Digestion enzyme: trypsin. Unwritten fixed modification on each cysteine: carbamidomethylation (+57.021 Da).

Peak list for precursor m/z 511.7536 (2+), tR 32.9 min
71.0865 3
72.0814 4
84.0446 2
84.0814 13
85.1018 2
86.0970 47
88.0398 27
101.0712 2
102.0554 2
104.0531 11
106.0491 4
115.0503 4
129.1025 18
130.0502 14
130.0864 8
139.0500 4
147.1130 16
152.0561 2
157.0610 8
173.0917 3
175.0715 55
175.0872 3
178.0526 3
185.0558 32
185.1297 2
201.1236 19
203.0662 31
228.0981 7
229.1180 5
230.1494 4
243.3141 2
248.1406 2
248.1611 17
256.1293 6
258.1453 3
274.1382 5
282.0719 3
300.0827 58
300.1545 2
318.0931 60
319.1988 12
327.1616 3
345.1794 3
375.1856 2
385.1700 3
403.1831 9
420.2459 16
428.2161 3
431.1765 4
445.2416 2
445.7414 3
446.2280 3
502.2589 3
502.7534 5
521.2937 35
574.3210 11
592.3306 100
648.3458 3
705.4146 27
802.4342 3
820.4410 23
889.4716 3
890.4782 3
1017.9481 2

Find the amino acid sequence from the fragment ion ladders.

Precursor neutral mass is 1021.493 Da (m/z 511.7536, charge state 2+).

y series, reading in from the C-terminus, initial value water plus a proton (19.018):
y1 147.1130: +128.0952 = K
y2 248.1611: +101.0481 = T
y3 319.1988: +71.0377 = A
y4 420.2459: +101.0471 = T
y5 521.2937: +101.0478 = T
y6 592.3306: +71.0369 = A
y7 705.4146: +113.0840 = L/I
y8 820.4410: +115.0264 = D
Intact peptide (MH+) less the final y ion: 202.06 = perhaps A + M, or D + S (order unknown)

b ladder from the N-terminus, baseline proton = 1.007:
b2 203.0662: +202.0589 = perhaps A + M, or D + S (order unknown)
b3 318.0931: +115.0269 = D
b4 431.1765: +113.0834 = L/I

These steps get as far as <202.0589>DLATTATK, leaving the gaps open. Any L could be I.

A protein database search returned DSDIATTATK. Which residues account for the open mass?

DS weighs 202.059, for the gap of 202.0589.
Calculated mass 1021.493 Da; observed 1021.493 Da.

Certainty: 99%
Identified fragments:
mz,ion
592.33,y6
318.09,b3
300.08,b3-H2O
175.07,a2
86.10,Imm-L/I
521.29,y5
185.06,b2-H2O
203.07,b2
705.41,y7
88.04,a1
820.44,y8
201.12,internal-DI-CO
129.10,y1-H2O
248.16,y2
147.11,y1
420.25,y4
84.08,Imm-K-NH3
319.20,y3
574.32,y6-H2O
403.18,a4
130.09,y1-NH3
256.13,internal-ATT-H2O
502.75,prec-H2O²⁺
229.12,internal-DI
274.14,internal-ATT
230.15,y2-H2O
431.18,b4
345.18,internal-ATTA
802.43,y8-H2O
890.48,y9-H2O+i
173.09,internal-AT
889.47,y9-H2O
375.19,internal-TTAT
300.15,internal-DIA
185.13,internal-IA